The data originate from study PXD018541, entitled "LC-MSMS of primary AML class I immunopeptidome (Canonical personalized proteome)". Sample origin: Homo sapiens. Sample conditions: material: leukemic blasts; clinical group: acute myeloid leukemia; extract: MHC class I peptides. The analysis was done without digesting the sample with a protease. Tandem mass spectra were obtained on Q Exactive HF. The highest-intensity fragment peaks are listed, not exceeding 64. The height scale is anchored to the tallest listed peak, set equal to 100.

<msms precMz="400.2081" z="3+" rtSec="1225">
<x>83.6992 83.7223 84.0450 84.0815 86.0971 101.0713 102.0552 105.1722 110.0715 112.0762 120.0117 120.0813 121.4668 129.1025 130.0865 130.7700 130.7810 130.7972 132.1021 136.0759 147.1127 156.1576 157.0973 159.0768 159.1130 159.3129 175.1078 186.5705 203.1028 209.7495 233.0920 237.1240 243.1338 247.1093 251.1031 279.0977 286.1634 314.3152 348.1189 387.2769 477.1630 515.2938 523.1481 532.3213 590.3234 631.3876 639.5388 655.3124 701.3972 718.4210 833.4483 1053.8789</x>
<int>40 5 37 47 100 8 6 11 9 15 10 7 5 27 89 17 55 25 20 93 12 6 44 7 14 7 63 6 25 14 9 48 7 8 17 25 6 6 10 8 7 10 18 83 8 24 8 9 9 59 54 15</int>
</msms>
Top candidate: TTYDSVTRQK [99%]
Modifications: none
Monoisotopic mass: 1197.5990 Da
Precursor mass error: +2.9 ppm
Bond coverage: 6 of 9
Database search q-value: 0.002
Source protein: Major histocompatibility complex class I-related protein 1 (MR1, Q95460)
Location: 56-65
Residues the ladder does not order: T7-Q9
Peaks accounted for: 84.05: immonium Q-NH3, 84.08: immonium K-NH3, 101.07: immonium Q, 129.10: y1-H2O, 130.09: y1-NH3, 136.08: immonium Y, 147.11: y1, 175.11: a2, 203.10: b2, 251.10: internal YD-CO, 279.10: internal YD, 515.29: y4-NH3, 532.32: y4, 631.39: y5, 701.40: y6-NH3, 718.42: y6, 833.45: y7